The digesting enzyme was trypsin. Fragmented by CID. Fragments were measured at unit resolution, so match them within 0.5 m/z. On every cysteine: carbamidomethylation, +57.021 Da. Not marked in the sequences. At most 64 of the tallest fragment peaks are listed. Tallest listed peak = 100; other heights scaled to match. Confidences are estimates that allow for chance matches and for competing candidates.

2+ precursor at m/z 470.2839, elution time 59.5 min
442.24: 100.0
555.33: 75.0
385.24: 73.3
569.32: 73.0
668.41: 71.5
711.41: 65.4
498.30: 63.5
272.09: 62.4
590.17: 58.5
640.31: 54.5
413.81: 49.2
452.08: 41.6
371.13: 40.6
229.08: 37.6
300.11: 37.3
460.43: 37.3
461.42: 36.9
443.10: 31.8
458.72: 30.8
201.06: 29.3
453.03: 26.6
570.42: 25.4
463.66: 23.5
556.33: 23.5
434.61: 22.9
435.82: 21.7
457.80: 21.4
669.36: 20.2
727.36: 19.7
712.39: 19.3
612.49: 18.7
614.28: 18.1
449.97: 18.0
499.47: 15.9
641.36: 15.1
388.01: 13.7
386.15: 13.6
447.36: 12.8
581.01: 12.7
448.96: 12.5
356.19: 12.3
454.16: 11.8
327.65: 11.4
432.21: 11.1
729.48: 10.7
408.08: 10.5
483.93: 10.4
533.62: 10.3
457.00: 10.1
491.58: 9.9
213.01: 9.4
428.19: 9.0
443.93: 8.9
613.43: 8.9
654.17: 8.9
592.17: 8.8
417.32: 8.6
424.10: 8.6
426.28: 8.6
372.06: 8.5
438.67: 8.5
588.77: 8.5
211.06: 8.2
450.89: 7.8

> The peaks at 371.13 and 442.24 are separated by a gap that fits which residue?
The observed gap, 71.11, agrees with the residue mass of alanine (A), 71.04.

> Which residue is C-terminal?
Arginine, i.e. R.

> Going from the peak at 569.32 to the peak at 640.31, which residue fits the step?
The peaks are 70.99 apart, matching alanine (A) with residue mass 71.04.

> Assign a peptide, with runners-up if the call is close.
- DLAAALIPR, probability 0.99

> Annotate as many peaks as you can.
| m/z | ion |
|---|---|
| 385.24 | y3 |
| 498.30 | y4 |
| 569.32 | y5 |
| 640.31 | y6 |
| 711.41 | y7 |
| 356.19 | y7²⁺ |
| 229.08 | b2 |
| 300.11 | b3 |
| 371.13 | b4 |
| 442.24 | b5 |
| 555.33 | b6 |
| 668.41 | b7 |
| 211.06 | b2-H2O |
| 201.06 | a2 |
| 272.09 | y2 or a3 |
| 372.06 | b4 isotope |
| 386.15 | y3 isotope |
| 443.10 | b5 isotope |
| 499.47 | y4 isotope |
| 556.33 | b6 isotope |
| 570.42 | y5 isotope |
| 641.36 | y6 isotope |
| 669.36 | b7 isotope |
| 712.39 | y7 isotope |

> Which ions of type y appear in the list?
y3, y4, y5, y6 and y7.

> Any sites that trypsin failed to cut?
There are none.

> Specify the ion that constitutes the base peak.
The annotation at m/z 442.24 is b5, which stands for the first 5 residues (DLAAA), charge 1+.